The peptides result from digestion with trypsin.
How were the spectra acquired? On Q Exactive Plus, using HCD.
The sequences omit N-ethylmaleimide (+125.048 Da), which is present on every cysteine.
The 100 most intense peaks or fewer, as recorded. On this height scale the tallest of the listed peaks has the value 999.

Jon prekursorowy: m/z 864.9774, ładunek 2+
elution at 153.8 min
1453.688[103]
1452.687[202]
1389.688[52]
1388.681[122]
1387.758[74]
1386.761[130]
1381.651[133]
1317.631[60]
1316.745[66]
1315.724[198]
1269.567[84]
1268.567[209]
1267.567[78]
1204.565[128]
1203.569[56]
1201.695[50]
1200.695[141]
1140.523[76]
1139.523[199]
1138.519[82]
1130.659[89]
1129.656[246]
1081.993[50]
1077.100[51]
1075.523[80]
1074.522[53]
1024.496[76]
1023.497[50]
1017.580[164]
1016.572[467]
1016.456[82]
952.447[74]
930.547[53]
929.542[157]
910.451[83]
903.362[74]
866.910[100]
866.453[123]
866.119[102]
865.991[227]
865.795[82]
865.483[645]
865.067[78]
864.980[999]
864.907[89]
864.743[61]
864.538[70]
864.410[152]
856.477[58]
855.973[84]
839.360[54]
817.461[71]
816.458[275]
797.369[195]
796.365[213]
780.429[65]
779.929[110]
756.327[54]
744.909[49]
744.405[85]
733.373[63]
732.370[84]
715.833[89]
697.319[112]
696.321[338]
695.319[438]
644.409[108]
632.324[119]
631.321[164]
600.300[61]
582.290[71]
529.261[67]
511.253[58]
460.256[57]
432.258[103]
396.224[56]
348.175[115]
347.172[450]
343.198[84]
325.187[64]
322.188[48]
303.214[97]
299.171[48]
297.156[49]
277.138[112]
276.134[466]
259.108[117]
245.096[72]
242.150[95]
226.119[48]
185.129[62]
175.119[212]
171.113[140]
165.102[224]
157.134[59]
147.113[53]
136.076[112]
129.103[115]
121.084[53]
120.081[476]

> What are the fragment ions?
| m/z | ion |
|---|---|
| 175.12 | y1+ +R |
| 303.21 | y2+ +K |
| 432.26 | y3+ +E |
| 644.41 | y5+ +LV |
| 816.46 | y7+ +GD |
| 929.54 | y8+ +L |
| 1016.57 | y9+ +S |
| 1129.66 | y10+ +L |
| 1200.70 | y11+ +A |
| 1315.72 | y12+ +D |
| 1386.76 | y13+ +A |
| 744.41 | y14++ +T |
| 779.93 | y15++ +A |
| 171.11 | b2+ +VA |
| 242.15 | b3+ +A |
| 343.20 | b4+ +T |
| 529.26 | b6+ +AD |
| 600.30 | b7+ +A |
| 325.19 | b4-H2O+ |
| 396.22 | b5-H2O+ |
| 511.25 | b6-H2O+ |
| 582.29 | b7-H2O+ |
| 855.97 | prec-H2O++ |
| 864.98 | prec++ |
| 744.91 | y14++ M+1 |
| 780.43 | y15++ M+1 |
| 817.46 | y7+ M+1 |
| 856.48 | prec-H2O++ M+1 |
| 865.48 | prec++ M+1 |
| 865.99 | prec++ M+2 |
| 930.55 | y8+ M+1 |
| 1017.58 | y9+ M+1 |
| 1130.66 | y10+ M+1 |
| 1201.70 | y11+ M+1 |
| 1387.76 | y13+ M+1 |

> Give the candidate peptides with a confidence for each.
VAATADALSLGDLVEKR
ID confidence: very strong
Likely interfering peptide: FQALEDNLTPEM(+15.99)FR/2 at m/z 863.91, with b2+ 276.13, y2+ 322.19, b3+ 347.17, b4+ 460.26, y5+ 695.32, y6+ 796.37, y8+ 1023.50, y9+ 1138.52, y10+ 1267.57